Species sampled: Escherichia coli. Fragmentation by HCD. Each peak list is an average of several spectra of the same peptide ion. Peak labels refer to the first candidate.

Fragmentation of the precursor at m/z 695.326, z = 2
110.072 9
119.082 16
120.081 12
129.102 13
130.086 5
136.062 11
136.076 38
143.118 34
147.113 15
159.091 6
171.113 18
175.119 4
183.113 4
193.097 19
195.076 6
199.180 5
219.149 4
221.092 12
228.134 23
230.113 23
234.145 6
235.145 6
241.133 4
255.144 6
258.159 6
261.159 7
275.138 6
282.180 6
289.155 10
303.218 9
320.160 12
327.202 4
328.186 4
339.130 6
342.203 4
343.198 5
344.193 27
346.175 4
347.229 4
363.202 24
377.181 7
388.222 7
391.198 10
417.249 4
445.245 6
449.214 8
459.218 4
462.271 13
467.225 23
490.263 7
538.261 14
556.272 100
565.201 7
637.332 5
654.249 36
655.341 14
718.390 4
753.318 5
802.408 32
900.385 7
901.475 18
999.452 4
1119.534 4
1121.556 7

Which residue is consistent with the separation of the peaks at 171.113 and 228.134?
The residue matching the gap of 57.021 is glycine (G), residue mass 57.021.

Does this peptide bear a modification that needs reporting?
Yes. What should be reported: phosphorylation on S11.

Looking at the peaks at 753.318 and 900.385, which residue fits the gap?
Difference 147.067, in line with phenylalanine (F) (residue mass 147.068).

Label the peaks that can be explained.
y6-H3PO4 = 556.272; Imm-Y = 136.076; y6 = 654.249; a2 = 143.118; y8-H3PO4 = 802.408; y4-H3PO4 = 344.193; a4 = 363.202; internal GYVF = 467.225; b3 = 228.134; internal GY-CO = 193.097; y9-H3PO4 = 901.475; b2 = 171.113; y7-H3PO4 = 655.341; a5 = 462.271; internal GY = 221.092; internal GYV = 320.160; Imm-F = 120.081; b4 = 391.198; y11-H3PO4 = 1121.556; internal PDGS(ph)K = 565.201; y8 = 900.385; b5 = 490.263; b6 = 637.332; y7 = 753.318; y9 = 999.452; y5-H3PO4 = 459.218; b7-H2O = 718.390

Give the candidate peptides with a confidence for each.
GLGYVFVPDGS(ph)KA
Estimated probability: 99%

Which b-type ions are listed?
b2, b3, b4, b5 and b6.

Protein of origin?
DNA-binding dual transcriptional regulator OmpR (ompR, P0AA16), residues 227 to 239.

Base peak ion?
m/z 556.272 is assigned as y6-H3PO4, that is, the last 6 residues (PDGSKA), charge 1+ after loss of phosphoric acid.

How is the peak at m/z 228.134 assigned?
What appears at m/z 228.134 is b3, namely the first 3 residues (GLG), charge 1+.